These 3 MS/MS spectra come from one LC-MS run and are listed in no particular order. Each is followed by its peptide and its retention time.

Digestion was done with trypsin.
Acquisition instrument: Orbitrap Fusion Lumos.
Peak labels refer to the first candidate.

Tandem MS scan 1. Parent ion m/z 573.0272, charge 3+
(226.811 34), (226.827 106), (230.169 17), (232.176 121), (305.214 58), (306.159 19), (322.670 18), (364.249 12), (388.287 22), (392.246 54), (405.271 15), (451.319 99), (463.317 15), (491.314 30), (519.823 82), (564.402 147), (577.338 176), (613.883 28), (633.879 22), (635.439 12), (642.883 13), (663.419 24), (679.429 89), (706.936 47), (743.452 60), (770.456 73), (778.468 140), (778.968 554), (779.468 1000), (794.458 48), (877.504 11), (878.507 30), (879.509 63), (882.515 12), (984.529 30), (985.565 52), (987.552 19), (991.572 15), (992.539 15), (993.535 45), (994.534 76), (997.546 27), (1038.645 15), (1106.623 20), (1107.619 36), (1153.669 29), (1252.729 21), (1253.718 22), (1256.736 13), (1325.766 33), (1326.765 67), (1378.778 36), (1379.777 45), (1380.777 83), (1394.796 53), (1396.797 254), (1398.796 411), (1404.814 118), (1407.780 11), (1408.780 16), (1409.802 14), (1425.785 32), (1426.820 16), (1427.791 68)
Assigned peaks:
- 451.319: y1
- 564.402: y2
- 679.429: y3
- 794.458: y4
- 613.883: y5++
- 663.419: y6++
- 392.246: b1
- 491.314: b2
- 1038.645: b4
- 519.823: b4++
- 1153.669: b5
- 577.338: b5++
- 633.879: b6++
- 364.249: a1
- 463.317: a2
- 305.214: whole tag
Suggested sequence: (+304.21)-SVK(+304.21)N(+0.98)DLK(+304.21)
Probability correct: 99%
Recorded at 51.7 min

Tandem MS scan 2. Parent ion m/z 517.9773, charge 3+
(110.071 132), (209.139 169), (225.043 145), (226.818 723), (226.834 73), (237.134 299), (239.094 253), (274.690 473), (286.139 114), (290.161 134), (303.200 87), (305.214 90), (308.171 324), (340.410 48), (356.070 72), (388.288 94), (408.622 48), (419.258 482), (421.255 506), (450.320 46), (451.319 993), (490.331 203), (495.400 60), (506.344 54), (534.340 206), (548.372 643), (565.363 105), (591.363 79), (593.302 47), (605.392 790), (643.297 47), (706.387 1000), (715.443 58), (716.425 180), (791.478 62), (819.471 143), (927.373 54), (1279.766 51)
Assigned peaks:
- 451.319: y1
- 548.372: y2
- 274.690: y2++
- 605.392: y3
- 303.200: y3++
- 237.134: b2
- 308.171: b3
- 421.255: b4
- 534.340: b5
- 591.363: b6
- 706.387: b7
- 819.471: b8
- 715.443: y4-H2O
- 716.425: y4-NH3
- 290.161: b3-H2O
- 209.139: a2
- 506.344: a5
- 791.478: a8
- 286.139: int. LGD
- 110.071: imm. H
- 305.214: whole tag
Suggested sequence: HVAILGDLQGPK(+304.21)
Probability correct: 99%
Recorded at 61.1 min

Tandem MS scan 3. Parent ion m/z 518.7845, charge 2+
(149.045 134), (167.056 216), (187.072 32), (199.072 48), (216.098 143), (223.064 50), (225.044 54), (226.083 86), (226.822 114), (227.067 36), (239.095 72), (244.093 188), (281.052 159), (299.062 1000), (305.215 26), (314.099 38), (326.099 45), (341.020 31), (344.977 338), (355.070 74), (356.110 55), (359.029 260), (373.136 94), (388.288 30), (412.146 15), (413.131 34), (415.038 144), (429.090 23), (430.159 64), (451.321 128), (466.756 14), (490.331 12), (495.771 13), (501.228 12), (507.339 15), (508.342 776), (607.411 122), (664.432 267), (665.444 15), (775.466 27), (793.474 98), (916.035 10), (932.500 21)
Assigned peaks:
- 451.321: y1
- 508.342: y2
- 607.411: y3
- 664.432: y4
- 793.474: y5
- 244.093: b2
- 373.136: b3
- 430.159: b4
- 490.331: y2-H2O
- 775.466: y5-H2O
- 226.083: b2-H2O
- 227.067: b2-NH3
- 356.110: b3-NH3
- 412.146: b4-H2O
- 413.131: b4-NH3
- 216.098: a2
- 187.072: int. EG
- 305.215: whole tag
Suggested sequence: NEEGVGK(+304.21)
Probability correct: 99%
Recorded at 27.4 min